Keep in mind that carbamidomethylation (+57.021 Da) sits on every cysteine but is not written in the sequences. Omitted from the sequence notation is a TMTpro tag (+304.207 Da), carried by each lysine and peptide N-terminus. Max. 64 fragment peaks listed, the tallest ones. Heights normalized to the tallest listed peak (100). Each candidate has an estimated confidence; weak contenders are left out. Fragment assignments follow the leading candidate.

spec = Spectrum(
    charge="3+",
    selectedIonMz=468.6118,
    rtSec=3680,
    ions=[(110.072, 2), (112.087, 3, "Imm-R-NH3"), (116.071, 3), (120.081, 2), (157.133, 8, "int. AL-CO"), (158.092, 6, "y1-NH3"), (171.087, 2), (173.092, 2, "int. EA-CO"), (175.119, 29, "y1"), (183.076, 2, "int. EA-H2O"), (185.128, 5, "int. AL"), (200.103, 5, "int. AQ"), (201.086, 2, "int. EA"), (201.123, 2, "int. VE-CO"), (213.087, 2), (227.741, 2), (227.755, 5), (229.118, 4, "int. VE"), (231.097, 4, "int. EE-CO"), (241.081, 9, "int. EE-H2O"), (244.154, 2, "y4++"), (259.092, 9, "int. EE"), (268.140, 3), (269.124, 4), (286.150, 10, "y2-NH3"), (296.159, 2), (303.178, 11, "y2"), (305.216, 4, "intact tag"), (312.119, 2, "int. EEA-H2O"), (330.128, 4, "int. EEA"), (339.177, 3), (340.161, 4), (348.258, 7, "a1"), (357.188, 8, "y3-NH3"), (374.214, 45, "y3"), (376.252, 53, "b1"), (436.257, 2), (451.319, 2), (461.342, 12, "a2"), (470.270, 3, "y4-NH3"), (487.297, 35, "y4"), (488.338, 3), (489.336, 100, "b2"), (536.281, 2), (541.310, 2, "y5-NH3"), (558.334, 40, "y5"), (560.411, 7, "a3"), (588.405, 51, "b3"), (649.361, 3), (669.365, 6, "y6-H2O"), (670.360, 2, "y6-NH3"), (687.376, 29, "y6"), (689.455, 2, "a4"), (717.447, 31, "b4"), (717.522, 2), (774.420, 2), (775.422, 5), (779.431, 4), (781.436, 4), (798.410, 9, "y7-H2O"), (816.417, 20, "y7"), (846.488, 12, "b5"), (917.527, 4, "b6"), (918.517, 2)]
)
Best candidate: ALVEEALAQR - 0.99
Modified residues: only the fixed ones
Theoretical neutral mass: 1402.8105 Da
Precursor error: +2.2 ppm
Cleavages seen: 9 of 9
Source protein: MYG1 exonuclease (MYG1, Q9HB07)
Protein's organism: Homo sapiens
Neutral mass: 1402.814 Da

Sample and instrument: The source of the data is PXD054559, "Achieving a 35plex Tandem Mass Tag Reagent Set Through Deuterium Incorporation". Source species: Homo sapiens. The sample: material: cells. Cleaved with trypsin. Frag. method: HCD.